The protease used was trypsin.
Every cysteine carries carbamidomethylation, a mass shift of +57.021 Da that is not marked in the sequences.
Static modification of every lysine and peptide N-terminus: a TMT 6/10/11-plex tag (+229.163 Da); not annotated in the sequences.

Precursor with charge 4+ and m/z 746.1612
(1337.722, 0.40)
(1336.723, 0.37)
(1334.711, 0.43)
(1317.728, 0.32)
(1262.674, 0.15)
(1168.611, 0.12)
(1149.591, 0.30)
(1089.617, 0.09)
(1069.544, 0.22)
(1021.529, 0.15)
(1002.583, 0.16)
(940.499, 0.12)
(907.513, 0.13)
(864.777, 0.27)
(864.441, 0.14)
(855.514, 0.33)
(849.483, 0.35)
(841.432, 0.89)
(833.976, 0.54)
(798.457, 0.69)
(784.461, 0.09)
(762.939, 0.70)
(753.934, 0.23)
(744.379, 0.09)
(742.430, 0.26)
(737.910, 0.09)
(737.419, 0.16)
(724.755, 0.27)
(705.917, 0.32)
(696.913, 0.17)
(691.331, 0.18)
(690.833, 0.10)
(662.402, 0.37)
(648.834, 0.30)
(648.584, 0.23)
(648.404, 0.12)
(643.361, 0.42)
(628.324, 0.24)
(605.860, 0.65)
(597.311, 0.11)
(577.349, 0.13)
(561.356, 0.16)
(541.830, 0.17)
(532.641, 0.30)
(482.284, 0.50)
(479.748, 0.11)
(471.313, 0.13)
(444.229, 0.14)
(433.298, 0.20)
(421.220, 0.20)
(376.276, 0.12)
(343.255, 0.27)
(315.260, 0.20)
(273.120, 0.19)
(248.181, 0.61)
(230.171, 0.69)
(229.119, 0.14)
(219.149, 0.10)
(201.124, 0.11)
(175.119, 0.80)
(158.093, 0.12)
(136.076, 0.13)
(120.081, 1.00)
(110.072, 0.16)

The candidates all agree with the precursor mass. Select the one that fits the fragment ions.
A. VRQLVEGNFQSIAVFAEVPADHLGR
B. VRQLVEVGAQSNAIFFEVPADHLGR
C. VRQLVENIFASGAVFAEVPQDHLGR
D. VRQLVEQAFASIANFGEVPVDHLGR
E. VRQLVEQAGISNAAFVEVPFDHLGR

E, which is VRQLVEQAGISNAAFVEVPFDHLGR.

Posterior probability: 0.99
Peaks accounted for:
120.08 immonium F
841.43 y7
175.12 y1
762.94 b12(2+)
798.46 b13(2+)
230.17 tag ion
605.86 b9(2+)
833.98 b14(2+)
482.28 y4
662.40 b10(2+)
705.92 b11(2+)
753.93 b12-H2O(2+)
1069.54 y9
421.22 y7(2+)
273.12 SNA internal
696.91 b11-H2O(2+)
541.83 b7(2+)
110.07 immonium H
229.12 VE internal
577.35 b8(2+)
907.51 b15(2+)
1168.61 y10
940.50 y8
158.09 y1-NH3
201.12 IS internal
597.31 y5
744.38 y6
Likely co-fragmented peptide: LQGDVLFSLDR, 2+, precursor 746.42. Ions: b2 471.31, b4 643.36, b5 742.43, y7 849.48, b6 855.51, b7 1002.58, y9 1021.53, b8 1089.62, y10 1149.59, b10 1317.73